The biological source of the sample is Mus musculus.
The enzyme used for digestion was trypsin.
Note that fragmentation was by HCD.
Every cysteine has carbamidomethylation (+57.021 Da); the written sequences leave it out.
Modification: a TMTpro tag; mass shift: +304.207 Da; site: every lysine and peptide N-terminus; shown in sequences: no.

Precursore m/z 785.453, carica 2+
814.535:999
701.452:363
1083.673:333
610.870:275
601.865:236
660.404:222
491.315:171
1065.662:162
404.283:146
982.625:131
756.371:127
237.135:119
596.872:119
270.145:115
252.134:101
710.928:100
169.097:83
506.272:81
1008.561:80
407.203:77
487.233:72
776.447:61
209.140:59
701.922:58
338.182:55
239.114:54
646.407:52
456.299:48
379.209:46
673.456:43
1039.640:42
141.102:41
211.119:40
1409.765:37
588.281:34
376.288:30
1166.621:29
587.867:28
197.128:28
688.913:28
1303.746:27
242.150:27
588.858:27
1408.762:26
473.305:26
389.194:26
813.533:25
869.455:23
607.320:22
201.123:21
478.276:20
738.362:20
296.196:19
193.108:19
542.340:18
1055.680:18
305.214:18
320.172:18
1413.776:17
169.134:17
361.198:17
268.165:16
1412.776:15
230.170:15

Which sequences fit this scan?
VSPLLPATHVTM
Est. probability: 0.99
Other candidates: none

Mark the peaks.
814.535: b5; 701.452: b4; 1083.673: b8; 610.870: b9²⁺; 601.865: b9-H2O²⁺; 660.404: b10²⁺; 491.315: b2; 1065.662: b8-H2O; 404.283: b1; 982.625: b7; 756.371: y7; 237.135: HV internal; 270.145: PAT internal; 252.134: PAT-H2O internal; 710.928: b11²⁺; 169.097: PA internal; 506.272: PATHV internal; 407.203: PATH internal; 487.233: y4; 776.447: precursor-H2O²⁺; 209.140: HV-CO internal; 701.922: b11-H2O²⁺; 338.182: THV internal; 239.114: TH internal; 673.456: a4; 141.102: PA-CO internal; 211.119: TH-CO internal; 588.281: y5; 376.288: a1; 1166.621: y11; 473.305: b2-H2O; 869.455: y8; 607.320: PATHVT internal; 201.123: VT internal; 738.362: y7-H2O; 1055.680: a8; 305.214: cleaved tag; 320.172: THV-H2O internal